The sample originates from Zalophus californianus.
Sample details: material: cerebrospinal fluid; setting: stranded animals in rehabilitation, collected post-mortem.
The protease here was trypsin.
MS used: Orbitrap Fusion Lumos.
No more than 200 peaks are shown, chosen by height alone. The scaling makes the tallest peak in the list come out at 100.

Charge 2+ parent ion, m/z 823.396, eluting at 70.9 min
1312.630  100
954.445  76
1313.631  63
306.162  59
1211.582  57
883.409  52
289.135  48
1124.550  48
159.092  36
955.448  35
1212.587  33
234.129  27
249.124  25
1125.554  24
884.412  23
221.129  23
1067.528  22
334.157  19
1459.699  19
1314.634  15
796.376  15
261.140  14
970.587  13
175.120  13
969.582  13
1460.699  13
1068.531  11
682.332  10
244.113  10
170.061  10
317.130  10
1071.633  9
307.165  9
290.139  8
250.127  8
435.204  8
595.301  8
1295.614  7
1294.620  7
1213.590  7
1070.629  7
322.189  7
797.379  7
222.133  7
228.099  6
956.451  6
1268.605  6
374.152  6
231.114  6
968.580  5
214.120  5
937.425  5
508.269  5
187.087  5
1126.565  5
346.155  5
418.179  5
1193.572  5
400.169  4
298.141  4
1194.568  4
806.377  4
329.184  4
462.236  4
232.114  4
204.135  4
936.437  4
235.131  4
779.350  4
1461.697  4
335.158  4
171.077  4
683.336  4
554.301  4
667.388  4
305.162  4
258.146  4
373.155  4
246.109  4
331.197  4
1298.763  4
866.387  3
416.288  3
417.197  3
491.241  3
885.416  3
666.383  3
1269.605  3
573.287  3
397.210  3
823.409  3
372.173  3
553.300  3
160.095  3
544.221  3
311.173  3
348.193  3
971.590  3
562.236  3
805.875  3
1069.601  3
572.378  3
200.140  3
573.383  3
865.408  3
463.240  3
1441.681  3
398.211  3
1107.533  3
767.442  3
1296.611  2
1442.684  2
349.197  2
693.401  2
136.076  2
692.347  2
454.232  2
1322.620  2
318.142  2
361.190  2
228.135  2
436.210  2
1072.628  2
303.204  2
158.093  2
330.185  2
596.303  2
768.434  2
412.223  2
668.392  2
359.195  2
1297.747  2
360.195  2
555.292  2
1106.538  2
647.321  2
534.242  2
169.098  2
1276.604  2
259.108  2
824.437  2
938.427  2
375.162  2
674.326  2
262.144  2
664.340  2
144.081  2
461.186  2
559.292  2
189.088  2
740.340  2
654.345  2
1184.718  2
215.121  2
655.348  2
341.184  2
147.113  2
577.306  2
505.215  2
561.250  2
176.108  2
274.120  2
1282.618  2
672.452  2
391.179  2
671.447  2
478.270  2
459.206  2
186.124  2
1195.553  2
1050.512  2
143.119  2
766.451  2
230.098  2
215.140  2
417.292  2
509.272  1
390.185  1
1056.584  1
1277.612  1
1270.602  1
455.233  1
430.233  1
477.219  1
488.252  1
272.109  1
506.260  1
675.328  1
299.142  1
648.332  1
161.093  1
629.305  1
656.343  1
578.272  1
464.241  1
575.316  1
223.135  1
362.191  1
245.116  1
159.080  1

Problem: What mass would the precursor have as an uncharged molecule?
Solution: Evaluating 2 × (m/z − 1.00728) gives 1644.777 Da.

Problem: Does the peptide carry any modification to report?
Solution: The answer is no.

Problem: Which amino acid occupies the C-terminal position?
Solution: R = arginine.

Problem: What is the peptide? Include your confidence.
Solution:
1. WFTSGLASNSSWFR (99%)

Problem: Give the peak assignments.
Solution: y1-NH3 at 158.093; W immonium at 159.092; W immonium M+1 at 160.095; int TS-CO at 161.093; int TS-H2O at 171.077; y1 at 175.120; int TS at 189.088; int FT-CO at 221.129; int FT-CO M+1 at 222.133; int FT-CO M+2 at 223.135; int TSG-H2O at 228.099; int FT-H2O at 231.114; int TSG at 246.109; int FT at 249.124; int FT M+1 at 250.127; int SGL at 258.146; int SW at 274.120; y2-NH3 at 305.162; a2 at 306.162; a2 M+1 at 307.165; y2 at 322.189; int SGLA at 329.184; int SGLA M+1 at 330.185; b2 at 334.157; b2 M+1 at 335.158; int TSGL at 359.195; b3-H2O at 417.197; b3 at 435.204; b3 M+1 at 436.210; y3-NH3 at 491.241; y3 at 508.269; y3 M+1 at 509.272; b5-H2O at 561.250; y4-NH3 at 578.272; y4 at 595.301; y4 M+1 at 596.303; b6-H2O at 674.326; b6-H2O M+1 at 675.328; y5 at 682.332; y5 M+1 at 683.336; b6 at 692.347; y6-NH3 at 779.350; y6 at 796.376; y6 M+1 at 797.379; y7-NH3 at 866.387; y7 at 883.409; y7 M+1 at 884.412; y7 M+2 at 885.416; y8-H2O at 936.437; y8-NH3 at 937.425; y8-NH3 M+1 at 938.427; y8 at 954.445; y8 M+1 at 955.448; y8 M+2 at 956.451; y9-NH3 at 1050.512; y9 at 1067.528; y9 M+1 at 1068.531; y10-H2O at 1106.538; y10-NH3 at 1107.533; y10 at 1124.550; y10 M+1 at 1125.554; y10 M+2 at 1126.565; y11-H2O at 1193.572; y11-H2O M+1 at 1194.568; y11 at 1211.582; y11 M+1 at 1212.587; y11 M+2 at 1213.590; y12-H2O at 1294.620; y12-NH3 at 1295.614; y12-NH3 M+1 at 1296.611; y12 at 1312.630; y12 M+1 at 1313.631; y12 M+2 at 1314.634; y13-H2O at 1441.681; y13-H2O M+1 at 1442.684; y13 at 1459.699; y13 M+1 at 1460.699; y13 M+2 at 1461.697

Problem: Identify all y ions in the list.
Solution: y1, y2, y3, y4, y5, y6, y7, y8, y9, y10, y11, y12 and y13.

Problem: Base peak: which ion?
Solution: m/z 1312.630 is due to y12, that is, the last 12 residues (TSGLASNSSWFR), charge 1+.